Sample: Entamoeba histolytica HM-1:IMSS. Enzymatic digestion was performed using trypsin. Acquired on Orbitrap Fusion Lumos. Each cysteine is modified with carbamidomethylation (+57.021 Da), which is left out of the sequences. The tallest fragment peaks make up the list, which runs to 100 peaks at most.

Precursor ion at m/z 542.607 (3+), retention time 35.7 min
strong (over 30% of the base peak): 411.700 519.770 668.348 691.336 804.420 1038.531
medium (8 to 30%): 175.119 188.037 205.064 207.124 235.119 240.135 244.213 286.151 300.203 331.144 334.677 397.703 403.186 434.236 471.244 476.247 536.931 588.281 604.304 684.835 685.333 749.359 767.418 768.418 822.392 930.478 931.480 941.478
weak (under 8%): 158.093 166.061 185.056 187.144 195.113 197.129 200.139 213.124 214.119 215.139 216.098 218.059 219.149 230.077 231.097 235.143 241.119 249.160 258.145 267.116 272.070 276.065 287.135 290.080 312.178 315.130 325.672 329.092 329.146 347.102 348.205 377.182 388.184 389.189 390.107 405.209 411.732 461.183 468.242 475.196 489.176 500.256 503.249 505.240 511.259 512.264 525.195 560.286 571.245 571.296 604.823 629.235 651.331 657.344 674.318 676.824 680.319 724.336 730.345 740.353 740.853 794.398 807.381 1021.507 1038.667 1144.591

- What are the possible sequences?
  KECGLPHISQATER
Certainty: secure

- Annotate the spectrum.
  y6 691.336; y7 804.420; y9 1038.531; b7(2+) 411.700; y9(2+) 519.770; b5 588.281; y1 175.119; internal PH 235.119; b6 685.333; b7 822.392; internal PH-CO 207.124; y5 604.304; y8 941.478; y4 476.247; y12(2+) 684.835; y2-H2O 286.151; y13(2+) 749.359; y8(2+) 471.244; p-NH3(3+) 536.931; b7-NH3(2+) 403.186; b2-H2O 240.135; internal CGL 331.144; internal ECG 347.102; internal ECG-H2O 329.092; internal CG 218.059; y1-NH3 158.093; y13-H2O(2+) M+1 740.853; b2 258.145; y11(2+) 604.823; internal TE 231.097; a5 560.286; a7 794.398; y13-H2O(2+) 740.353; b8(2+) 468.242; y9-NH3(2+) 511.259; y3 405.209; y9-NH3 1021.507; internal LPH 348.205; b9-NH3(2+) 503.249; internal EC 290.080; y3-NH3 388.184; internal SQ 216.098; b4 475.196; b2-NH3 241.119; internal EC-H2O 272.070; y2-NH3 287.135
Another precursor seems to contribute: GM(ox)CDGGVYVPHSATR, 3+, precursor 541.57. Ions: b2 205.064; y4 434.236; y5 571.296; y6 668.348; y7 767.418; y8 930.478